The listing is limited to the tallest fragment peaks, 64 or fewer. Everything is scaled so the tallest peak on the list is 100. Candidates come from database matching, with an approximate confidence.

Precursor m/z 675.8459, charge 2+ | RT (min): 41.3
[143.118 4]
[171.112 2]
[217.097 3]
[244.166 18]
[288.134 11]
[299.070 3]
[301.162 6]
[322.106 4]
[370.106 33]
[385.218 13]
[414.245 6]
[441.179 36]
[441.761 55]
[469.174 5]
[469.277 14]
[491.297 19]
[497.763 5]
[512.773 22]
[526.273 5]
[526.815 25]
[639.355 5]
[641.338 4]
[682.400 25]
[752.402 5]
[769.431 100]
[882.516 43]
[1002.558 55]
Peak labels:
mz,ion
244.166,y2
469.277,y4
682.400,y6
769.431,y7
385.218,y7²⁺
882.516,y8
441.761,y8²⁺
491.297,y9²⁺
526.815,y10²⁺
299.070,b2
370.106,b3
469.174,b4
752.402,y7-NH3
441.179,a4
143.118,int. AV-CO
171.112,int. AV
301.162,int. SGR
322.106,int. C[Trioxidation]AV
414.245,int. ISGR
Shortlist:
#1 FC[Trioxidation]AVISGRPQPK | 90%
Mods: trioxidation on C2 | Chemical formula: C58H95N17O18S | Precursor error: +0.8 ppm | Intensity explained: 79% | Cleavages seen: 7 of 11 | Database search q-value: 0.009 | Source protein: Titin (Ttn, A2ASS6) | Location: 3264-3275 | Species: Mus musculus | Neutral mass: 1349.677 Da

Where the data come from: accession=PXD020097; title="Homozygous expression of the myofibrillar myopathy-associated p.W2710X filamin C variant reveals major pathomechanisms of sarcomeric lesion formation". Source organism: Mus musculus. Proteins were digested with trypsin. The instrument used was Q Exactive.